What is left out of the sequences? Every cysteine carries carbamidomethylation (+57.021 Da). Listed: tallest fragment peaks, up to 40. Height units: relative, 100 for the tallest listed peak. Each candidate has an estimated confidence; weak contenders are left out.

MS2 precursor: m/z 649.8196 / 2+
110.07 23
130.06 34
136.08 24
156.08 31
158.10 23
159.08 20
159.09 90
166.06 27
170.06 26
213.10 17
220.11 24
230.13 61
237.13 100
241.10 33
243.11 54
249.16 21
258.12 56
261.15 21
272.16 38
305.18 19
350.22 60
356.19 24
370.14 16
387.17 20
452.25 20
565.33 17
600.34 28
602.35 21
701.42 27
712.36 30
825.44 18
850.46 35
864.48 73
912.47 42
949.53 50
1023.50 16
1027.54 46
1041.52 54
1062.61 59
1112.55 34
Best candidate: WAESLENLISH, 99%
Modified residues: none
Elemental formula: C58H87N15O19
Monoisotopic mass: 1297.6303 Da
Protein's organism: Homo sapiens
Order not fixed by the main ion series: E6-L8
Fragment annotation:
y1+	156.08
y2+	243.11
y3+	356.19
y6+	712.36
y7+	825.44
y8+	912.47
y9+	1041.52
y10+	1112.55
b2+	258.12
b3+	387.17
y9-H2O+	1023.50
a2+	230.13
immonium H	110.07
immonium W	159.09

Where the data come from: Taxonomy: Homo sapiens. Precursor fragmentation: HCD.